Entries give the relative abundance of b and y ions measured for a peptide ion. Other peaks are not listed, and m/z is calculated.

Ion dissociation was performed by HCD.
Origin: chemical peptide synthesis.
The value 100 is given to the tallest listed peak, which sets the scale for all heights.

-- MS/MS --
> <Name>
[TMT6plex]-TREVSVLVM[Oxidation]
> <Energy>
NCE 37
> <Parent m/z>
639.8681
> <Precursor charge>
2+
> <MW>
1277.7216
                m/z  Relative intensity          assignment
-----------------------------------------------------------
            166.053                  40                y(1)
            265.122                  16                y(2)
            401.735                  20              b(5)^2
            451.269                  46              b(6)^2
            487.319                   3                b(2)
            507.811                 100              b(7)^2
            557.345                  32              b(8)^2
            616.362                   3                b(3)
            715.430                   3                b(4)
            802.462                  16                b(5)
            901.530                  53                b(6)
           1014.615                  55                b(7)
           1113.683                   8                b(8)

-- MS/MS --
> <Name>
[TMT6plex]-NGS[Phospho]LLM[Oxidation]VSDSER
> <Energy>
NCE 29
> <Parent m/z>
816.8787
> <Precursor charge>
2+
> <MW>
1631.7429
                m/z  Relative intensity          assignment
-----------------------------------------------------------
            175.119                  45                y(1)
            304.162                   4                y(2)
            344.213                  21                b(1)
            391.194                 100                y(3)
            401.235                  13                b(2)
            506.221                   8                y(4)
            568.233                   4                b(3)
            593.253                  19                y(5)
            692.321                  15                y(6)
            794.401                  19                b(5)
            839.356                   8                y(7)
            941.436                   6                b(6)
            952.440                   5                y(8)
           1065.525                   9                y(9)
           1242.564                   6                b(9)

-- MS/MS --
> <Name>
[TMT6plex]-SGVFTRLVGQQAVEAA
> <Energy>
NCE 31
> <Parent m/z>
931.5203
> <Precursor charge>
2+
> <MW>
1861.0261
                m/z  Relative intensity          assignment
-----------------------------------------------------------
            161.092                   2                y(2)
            290.135                   2                y(3)
            317.202                   5                b(1)
            374.224                   3                b(2)
            389.203                   1                y(4)
            473.292                   6                b(3)
            545.335                   3              b(8)^2
            588.299                   1                y(6)
            620.361                   2                b(4)
            637.875                   5             b(10)^2
            701.904                  18             b(11)^2
            721.408                   1                b(5)
            737.422                  47             b(12)^2
            786.957                  60             b(13)^2
            851.478                 100             b(14)^2
            877.509                   2                b(6)
            886.996                  53             b(15)^2
            990.593                   1                b(7)
           1089.662                   5                b(8)
           1141.632                   1               y(11)
           1242.680                   1               y(12)
           1274.742                   2               b(10)
           1389.749                   3               y(13)
           1402.800                   2               b(11)
           1473.838                   2               b(12)
           1545.838                   2               y(15)
           1572.906                   2               b(13)

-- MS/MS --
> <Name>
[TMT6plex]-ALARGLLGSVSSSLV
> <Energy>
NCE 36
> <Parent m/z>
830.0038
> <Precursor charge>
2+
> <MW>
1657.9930
                m/z  Relative intensity          assignment
-----------------------------------------------------------
            118.086                   1                y(1)
            231.170                  17                y(2)
            301.207                  15                b(1)
            318.202                   1                y(3)
            414.291                   9                b(2)
            462.813                   4              b(7)^2
            485.328                   4                b(3)
            491.324                   7              b(8)^2
            492.266                   2                y(5)
            534.840                  19              b(9)^2
            584.374                  22             b(10)^2
            591.335                   3                y(6)
            627.890                  44             b(11)^2
            641.430                   4                b(4)
            671.406                  59             b(12)^2
            698.451                   3                b(5)
            714.922                 100             b(13)^2
            771.464                  41             b(14)^2
            811.535                   5                b(6)
            924.619                   6                b(7)
            981.641                   5                b(8)
           1068.673                  10                b(9)
           1167.741                   7               b(10)
           1174.679                   2               y(12)
           1245.716                   4               y(13)
           1254.773                   6               b(11)
           1341.805                   7               b(12)
           1358.800                   6               y(14)
           1428.837                   8               b(13)

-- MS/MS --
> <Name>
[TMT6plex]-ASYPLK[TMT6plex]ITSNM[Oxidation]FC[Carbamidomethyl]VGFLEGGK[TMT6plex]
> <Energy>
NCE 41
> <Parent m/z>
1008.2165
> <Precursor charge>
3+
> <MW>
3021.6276
                m/z  Relative intensity          assignment
-----------------------------------------------------------
            301.207                  41                b(1)
            376.276                  34                y(1)
            388.239                  70                b(2)
            433.297                  27                y(2)
            490.319                 100                y(3)
            551.303                  64                b(3)
            559.852                  47              b(6)^2
            616.394                  23              b(7)^2
            619.361                  61                y(4)
            648.355                  10                b(4)
            666.918                  18              b(8)^2
            710.434                  19              b(9)^2
            732.445                  45                y(5)
            761.440                  21                b(5)
            767.456                  47             b(10)^2
            879.514                  24                y(6)
            936.535                  69                y(7)
           1035.604                  23                y(8)
           1118.697                  15                b(6)
           1195.634                  13                y(9)
           1231.781                   9                b(7)
           1342.703                   7               y(10)
           1533.904                   6               b(10)

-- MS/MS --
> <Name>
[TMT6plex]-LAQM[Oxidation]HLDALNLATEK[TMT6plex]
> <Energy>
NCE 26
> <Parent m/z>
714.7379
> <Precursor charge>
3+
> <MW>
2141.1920
                m/z  Relative intensity          assignment
-----------------------------------------------------------
            376.276                  20                y(1)
            413.726                  25              b(5)^2
            470.268                  23              b(6)^2
            505.318                  23                y(2)
            527.781                  48              b(7)^2
            542.350                   2                b(3)
            563.300                  75              b(8)^2
            606.366                  73                y(3)
            619.842                  52              b(9)^2
            676.863                 100             b(10)^2
            689.385                   7                b(4)
            727.414                   2             y(11)^2
            733.405                  80             b(11)^2
            768.924                  36             b(12)^2
            790.487                  30                y(5)
            819.448                   7             b(13)^2
            826.444                   7                b(5)
            883.969                   5             b(14)^2
            904.530                  41                y(6)
           1017.614                  11                y(7)
           1088.651                   7                y(8)
           1203.678                  14                y(9)
           1316.762                   2               y(10)

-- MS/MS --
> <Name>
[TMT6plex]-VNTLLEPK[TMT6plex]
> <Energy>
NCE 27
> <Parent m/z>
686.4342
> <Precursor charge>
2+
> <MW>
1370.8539
                m/z  Relative intensity          assignment
-----------------------------------------------------------
            329.239                  35                b(1)
            376.276                   6                y(1)
            443.282                  11                b(2)
            473.328                 100                y(2)
            544.329                  13                b(3)
            602.371                  16                y(3)
            657.413                  18                b(4)
            715.455                  16                y(4)
            770.497                  13                b(5)
            828.539                   4                y(5)
            899.540                  28                b(6)
            929.587                   3                y(6)
           1043.630                   9                y(7)

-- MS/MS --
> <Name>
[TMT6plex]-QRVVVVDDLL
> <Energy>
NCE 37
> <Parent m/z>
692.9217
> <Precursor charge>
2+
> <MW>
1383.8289
                m/z  Relative intensity          assignment
-----------------------------------------------------------
            132.102                   2                y(1)
            245.186                   3                y(2)
            406.271                   7              b(5)^2
            455.805                   6              b(6)^2
            513.319                  25              b(7)^2
            514.330                   1                b(2)
            570.832                 100              b(8)^2
            627.374                   9              b(9)^2
            712.467                   2                b(4)
            811.535                   3                b(5)
            910.604                   1                b(6)
           1025.630                   3                b(7)
           1140.657                  10                b(8)

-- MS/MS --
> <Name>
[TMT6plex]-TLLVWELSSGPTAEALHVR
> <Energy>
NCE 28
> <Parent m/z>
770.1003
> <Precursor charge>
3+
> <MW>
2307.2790
                m/z  Relative intensity          assignment
-----------------------------------------------------------
            175.119                  12                y(1)
            274.187                   8                y(2)
            398.227                   4              y(7)^2
            411.246                  17                y(3)
            444.302                   4                b(2)
            497.277                  73              y(9)^2
            524.330                  14                y(4)
            525.788                  38             y(10)^2
            557.386                  22                b(3)
            569.304                  29             y(11)^2
            595.367                  18                y(5)
            612.820                  28             y(12)^2
            656.454                 100                b(4)
            669.362                  16             y(13)^2
            724.410                  27                y(6)
            733.884                   4             y(14)^2
            795.447                  22                y(7)
            842.534                  52                b(5)
            896.495                  12                y(8)
            971.576                  96                b(6)
            993.548                  86                y(9)
           1018.057                   7             b(17)^2
           1050.569                  61               y(10)
           1067.591                   6             b(18)^2
           1084.660                  24                b(7)
           1137.601                  47               y(11)
           1171.692                  15                b(8)
           1224.633                  43               y(12)
           1258.724                   5                b(9)
           1315.746                   7               b(10)
           1337.717                   8               y(13)
           1466.760                   5               y(14)

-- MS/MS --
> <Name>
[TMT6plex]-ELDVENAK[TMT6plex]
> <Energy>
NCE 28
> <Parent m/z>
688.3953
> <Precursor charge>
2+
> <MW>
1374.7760
                m/z  Relative intensity          assignment
-----------------------------------------------------------
            359.213                  82                b(1)
            376.276                  40                y(1)
            447.313                  22                y(2)
            472.297                  27                b(2)
            561.356                  33                y(3)
            587.324                 100                b(3)
            686.392                  11                b(4)
            690.398                  16                y(4)
            789.467                  28                y(5)
            815.435                   8                b(5)
            904.494                   7                y(6)
            929.478                   3                b(6)
           1000.515                   3                b(7)
           1017.578                   5                y(7)